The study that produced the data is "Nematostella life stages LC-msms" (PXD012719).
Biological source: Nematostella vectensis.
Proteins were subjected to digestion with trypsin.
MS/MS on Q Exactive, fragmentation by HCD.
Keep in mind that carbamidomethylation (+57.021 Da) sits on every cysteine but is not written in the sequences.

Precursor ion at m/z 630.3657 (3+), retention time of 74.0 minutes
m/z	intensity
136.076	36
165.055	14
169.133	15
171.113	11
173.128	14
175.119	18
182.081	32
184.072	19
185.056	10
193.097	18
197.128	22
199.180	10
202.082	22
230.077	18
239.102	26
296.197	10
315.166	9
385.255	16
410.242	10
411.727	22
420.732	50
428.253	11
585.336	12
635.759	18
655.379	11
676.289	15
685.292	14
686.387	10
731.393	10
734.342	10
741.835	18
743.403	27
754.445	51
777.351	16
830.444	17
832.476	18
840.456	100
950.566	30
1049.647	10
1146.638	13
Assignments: y(1) +R (175.119), y(3) +PI (385.255), y(5) +AE (585.336), y(6) +T (686.387), y(7) +G (743.403), y(8) +P (840.456), y(8)²⁺ (420.732), b(7) (655.379), b(8) +V (754.445), b(10) +PV (950.566), y(8)-H2O²⁺ (411.727), VP-CO internal (169.133), VA internal (171.113), VP internal (197.128), VPV internal (296.197)
Rank 1: KVAVEAGVPVVPGTAEPIR - very strong, 98%
Modifications: none
Explained intensity: 50%
Bonds covered: 9 of 18
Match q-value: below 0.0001
Measured neutral mass: 1888.075 Da
Order taken from the database: K1-G7, P9-V10, A15-E16, P17-I18